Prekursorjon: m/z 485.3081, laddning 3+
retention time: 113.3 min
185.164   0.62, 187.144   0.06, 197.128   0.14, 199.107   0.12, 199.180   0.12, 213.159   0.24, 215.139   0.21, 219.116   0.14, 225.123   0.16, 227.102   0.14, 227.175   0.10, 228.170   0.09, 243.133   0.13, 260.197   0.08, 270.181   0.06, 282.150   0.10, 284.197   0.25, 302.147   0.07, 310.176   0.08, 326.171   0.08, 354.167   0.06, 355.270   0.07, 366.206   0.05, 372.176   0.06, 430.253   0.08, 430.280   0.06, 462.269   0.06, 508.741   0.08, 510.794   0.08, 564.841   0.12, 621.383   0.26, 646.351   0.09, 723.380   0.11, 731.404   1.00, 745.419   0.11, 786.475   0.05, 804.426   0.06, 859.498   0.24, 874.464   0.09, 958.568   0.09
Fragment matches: 731.404 = y7+, 366.206 = y7++, 859.498 = y8+ +K, 430.253 = y8++, 958.568 = y9+ +V, 564.841 = y11++ +GL, 621.383 = y12++ +L, 213.159 = b2+ +VI, 185.164 = a2+, 199.107 = int. PT, 199.180 = int. IL-CO, 227.175 = int. IL, 228.170 = int. VK, 270.181 = int. GLV, 284.197 = int. ILG
Putative peptide: VILGLVKPTTGTVR (fairly confident)
Calculated mass: 1452.9028 Da; Cleavages seen: 5 of 13; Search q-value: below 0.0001; Protein match: ABC transporter, ATP-binding protein (CT2105, Q8KAQ1); Protein positions: 50-63; Species: Chlorobaculum tepidum; Precursor neutral mass: 1452.902 Da; Residues the ladder does not order: V1-I2, G4-L5, P8-R14

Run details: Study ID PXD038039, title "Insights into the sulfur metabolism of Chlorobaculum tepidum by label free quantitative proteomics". Source organism: Chlorobaculum tepidum TLS. Proteins were subjected to digestion with trypsin. Fragmentation | HCD.